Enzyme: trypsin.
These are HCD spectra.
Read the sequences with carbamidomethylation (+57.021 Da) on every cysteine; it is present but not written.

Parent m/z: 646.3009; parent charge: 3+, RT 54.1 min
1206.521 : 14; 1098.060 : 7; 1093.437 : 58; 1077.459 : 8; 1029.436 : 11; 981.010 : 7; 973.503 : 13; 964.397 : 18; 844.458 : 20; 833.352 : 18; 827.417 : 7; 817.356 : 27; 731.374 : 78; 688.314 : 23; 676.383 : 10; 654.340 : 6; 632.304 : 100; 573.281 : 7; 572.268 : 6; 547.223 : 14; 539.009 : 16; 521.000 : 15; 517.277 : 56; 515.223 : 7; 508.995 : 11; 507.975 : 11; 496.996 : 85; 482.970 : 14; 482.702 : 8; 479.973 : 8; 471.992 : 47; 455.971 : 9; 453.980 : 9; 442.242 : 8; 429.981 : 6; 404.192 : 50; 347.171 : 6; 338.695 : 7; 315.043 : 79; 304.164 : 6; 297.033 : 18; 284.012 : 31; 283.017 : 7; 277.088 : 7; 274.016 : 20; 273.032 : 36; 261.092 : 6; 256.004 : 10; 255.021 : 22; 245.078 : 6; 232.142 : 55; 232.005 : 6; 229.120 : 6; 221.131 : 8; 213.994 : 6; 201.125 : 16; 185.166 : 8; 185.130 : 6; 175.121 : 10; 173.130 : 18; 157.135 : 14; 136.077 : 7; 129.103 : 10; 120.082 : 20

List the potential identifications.
GRLDMDEM[Oxidation]ELVDLGDGR
Certainty: 0.98

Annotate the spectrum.
175.12 (y1); 201.13 (internal LD-CO); 229.12 (internal LD); 232.14 (y2); 245.08 (internal DE); 277.09 (internal EM[Oxidation]); 347.17 (y3); 404.19 (y4); 442.24 (b4); 482.70 (b8^2); 517.28 (y5); 547.22 (b9^2); 573.28 (b5); 632.30 (y6); 688.31 (b6); 731.37 (y7); 817.36 (b7); 844.46 (y8); 964.40 (b8); 973.50 (y9); 1029.44 (b9-CH4SO); 1093.44 (b9); 1206.52 (b10)

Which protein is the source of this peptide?
Spermatogenesis-associated protein 13 (SPATA13, Q96N96), residues 500 to 516.

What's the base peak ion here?
The ion y6 gives the peak at m/z 632.304; it corresponds to the last 6 residues (DLGDGR), charge 1+.